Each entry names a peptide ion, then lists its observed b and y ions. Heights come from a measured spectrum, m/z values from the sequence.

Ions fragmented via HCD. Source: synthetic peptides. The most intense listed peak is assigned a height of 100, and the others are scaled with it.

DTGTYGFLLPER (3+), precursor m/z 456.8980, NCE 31
175.119 = 27 y1, 201.111 = 17 y3^2, 217.082 = 3 b2
257.653 = 2 y4^2, 274.103 = 1 b3, 304.162 = 6 y2
401.214 = 100 y3, 514.298 = 23 y4, 538.214 = 1 b5
595.236 = 3 b6, 627.382 = 11 y5, 742.304 = 1 b7
774.451 = 1 y6, 831.472 = 3 y7

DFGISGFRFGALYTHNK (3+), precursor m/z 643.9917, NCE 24
147.113 = 1 y1, 261.156 = 2 y2, 263.103 = 20 b2
320.124 = 37 b3, 331.666 = 1 y5^2, 388.208 = 1 y6^2
398.215 = 1 y3, 423.727 = 1 y7^2, 433.208 = 10 b4
440.719 = 1 b8^2, 452.238 = 1 y8^2, 499.262 = 2 y4
520.240 = 3 b5, 525.772 = 1 y9^2, 577.262 = 1 b6
578.283 = 1 b11^2, 603.823 = 1 y10^2, 634.825 = 2 b12^2
662.326 = 4 y5, 677.357 = 2 y11^2, 705.867 = 19 y12^2
716.356 = 1 b13^2, 749.383 = 100 y13^2, 766.880 = 1 b14^2
775.410 = 2 y6, 805.926 = 11 y14^2, 834.436 = 70 y15^2
846.447 = 1 y7, 880.431 = 1 b8, 892.431 = 1 b16^2
903.468 = 1 y8, 1027.500 = 1 b9, 1050.537 = 1 y9
1084.521 = 1 b10, 1155.558 = 1 b11, 1268.642 = 1 b12

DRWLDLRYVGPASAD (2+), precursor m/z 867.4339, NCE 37
134.045 = 5 y1, 205.082 = 10 y2, 272.135 = 31 b2
292.114 = 5 y3, 458.215 = 5 b3, 460.204 = 13 y5
478.259 = 10 b7^2, 517.225 = 18 y6, 571.299 = 33 b4
609.325 = 5 b9^2, 637.836 = 5 b10^2, 686.326 = 100 b5
765.397 = 5 b13^2, 799.410 = 8 b6, 800.915 = 12 b14^2
809.920 = 53 y14^2, 1048.542 = 88 y10, 1163.569 = 16 y11
1276.653 = 11 y12, 1462.733 = 11 y13

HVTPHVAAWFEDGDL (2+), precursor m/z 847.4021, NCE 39
132.102 = 19 y1, 237.135 = 77 b2, 247.129 = 13 y2
338.182 = 32 b3, 371.703 = 100 b7^2, 407.222 = 54 b8^2
435.235 = 19 b4, 572.294 = 41 b5, 671.362 = 14 b6
742.399 = 15 b7, 813.437 = 27 b8, 999.516 = 7 b9

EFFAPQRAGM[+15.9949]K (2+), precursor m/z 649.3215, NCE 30
147.113 = 6 y1, 277.118 = 45 b2, 294.148 = 2 y2
351.170 = 2 y3, 402.213 = 27 y7^2, 422.207 = 2 y4
424.187 = 28 b3, 437.732 = 16 y8^2, 495.224 = 6 b4
511.266 = 21 y9^2, 578.308 = 3 y5, 584.800 = 9 y10^2
706.366 = 3 y6, 803.419 = 100 y7, 874.456 = 29 y8
876.436 = 3 b7, 947.473 = 1 b8, 1004.495 = 4 b9
1021.525 = 21 y9, 1151.530 = 4 b10

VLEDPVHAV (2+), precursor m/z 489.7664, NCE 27
118.086 = 2 y1, 189.123 = 2 y2, 213.160 = 50 b2
261.655 = 3 y5^2, 326.182 = 21 y3, 342.202 = 4 b3
395.708 = 2 b7^2, 425.251 = 2 y4, 431.227 = 2 b8^2
440.232 = 9 y8^2, 457.229 = 4 b4, 522.303 = 36 y5
637.330 = 28 y6, 766.373 = 100 y7, 790.409 = 1 b7
861.446 = 1 b8, 879.457 = 27 y8

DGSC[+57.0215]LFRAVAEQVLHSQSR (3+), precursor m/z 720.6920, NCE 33
173.056 = 5 b2, 175.119 = 11 y1, 260.088 = 4 b3
262.151 = 4 y2, 307.654 = 38 y5^2, 364.196 = 20 y6^2
390.210 = 8 y3, 413.730 = 9 y7^2, 418.690 = 4 b7^2
420.118 = 4 b4, 454.208 = 11 b8^2, 477.242 = 55 y4
477.759 = 5 y8^2, 503.742 = 6 b9^2, 533.202 = 3 b5
539.261 = 11 b10^2, 542.281 = 5 y9^2, 577.799 = 5 y10^2
603.782 = 15 b11^2, 614.300 = 100 y5, 627.333 = 1 y11^2
662.852 = 2 y12^2, 667.812 = 13 b12^2, 717.346 = 9 b13^2
727.385 = 74 y6, 740.903 = 4 y13^2, 814.437 = 12 y14^2
826.453 = 29 y7, 836.372 = 4 b7, 842.417 = 7 b15^2
870.979 = 11 y15^2, 885.933 = 3 b16^2, 907.409 = 14 b8
950.994 = 10 y16^2, 954.512 = 12 y8, 993.479 = 1 b18^2
994.510 = 2 y17^2, 1006.477 = 24 b9, 1077.515 = 16 b10
1083.554 = 7 y9, 1154.591 = 9 y10, 1206.557 = 26 b11
1334.616 = 18 b12, 1433.684 = 8 b13, 1546.768 = 8 b14

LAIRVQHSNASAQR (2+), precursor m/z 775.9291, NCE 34
175.119 = 100 y1, 185.128 = 31 b2, 303.178 = 12 y2
453.269 = 12 b8^2, 454.314 = 30 b4, 510.291 = 20 b9^2
532.284 = 11 y5, 545.809 = 28 b10^2, 589.325 = 20 b11^2
624.844 = 18 b12^2, 627.327 = 10 y11^2, 681.441 = 14 b6
688.873 = 20 b13^2, 733.359 = 45 y7, 818.500 = 24 b7
870.418 = 51 y8, 998.476 = 62 y9, 1090.612 = 15 b10
1097.545 = 55 y10, 1248.681 = 24 b12, 1376.739 = 30 b13

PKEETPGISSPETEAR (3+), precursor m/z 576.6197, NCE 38
175.119 = 41 y1, 226.155 = 25 b2, 246.156 = 31 y2
351.674 = 62 y6^2, 355.198 = 14 b3, 370.185 = 11 b7^2
375.199 = 5 y3, 476.246 = 42 y4, 484.240 = 7 b4
585.288 = 16 b5, 605.289 = 42 y5, 702.342 = 100 y6
739.362 = 34 b7, 789.374 = 33 y7, 852.446 = 7 b8
876.406 = 46 y8, 939.478 = 6 b9, 1046.511 = 6 y10

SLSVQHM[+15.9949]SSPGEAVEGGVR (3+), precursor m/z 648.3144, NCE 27
175.119 = 4 y1, 201.123 = 28 b2, 259.140 = 1 y5^2
288.155 = 7 b3, 308.674 = 5 y6^2, 331.209 = 4 y3
344.193 = 2 y7^2, 387.224 = 1 b4, 388.230 = 35 y4
400.192 = 1 b7^2, 443.708 = 2 b8^2, 485.751 = 100 y10^2
487.224 = 4 b9^2, 515.282 = 1 b5, 517.273 = 71 y5
529.267 = 5 y11^2, 535.750 = 1 b10^2, 564.261 = 8 b11^2
616.341 = 45 y6, 628.782 = 17 b12^2, 646.301 = 5 y13^2
652.341 = 4 b6, 664.301 = 23 b13^2, 687.378 = 46 y7
713.835 = 4 b14^2, 714.830 = 11 y14^2, 778.357 = 2 b15^2
778.860 = 5 y15^2, 799.377 = 4 b7, 816.421 = 12 y8
828.394 = 7 y16^2, 871.910 = 61 y17^2, 873.442 = 23 y9
886.409 = 8 b8, 970.495 = 49 y10, 973.441 = 44 b9
1057.527 = 3 y11, 1127.515 = 5 b11, 1144.559 = 3 y12
1256.558 = 5 b12, 1291.595 = 1 y13, 1327.595 = 6 b13

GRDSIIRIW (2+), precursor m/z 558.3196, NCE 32
205.097 = 100 y1, 214.130 = 14 b2, 318.181 = 18 y2
329.157 = 18 b3, 399.733 = 97 b7^2, 456.275 = 34 b8^2
474.282 = 14 y3, 529.273 = 31 b5, 529.809 = 12 y8^2
587.366 = 27 y4, 642.357 = 13 b6, 700.450 = 12 y5
787.482 = 44 y6, 902.509 = 50 y7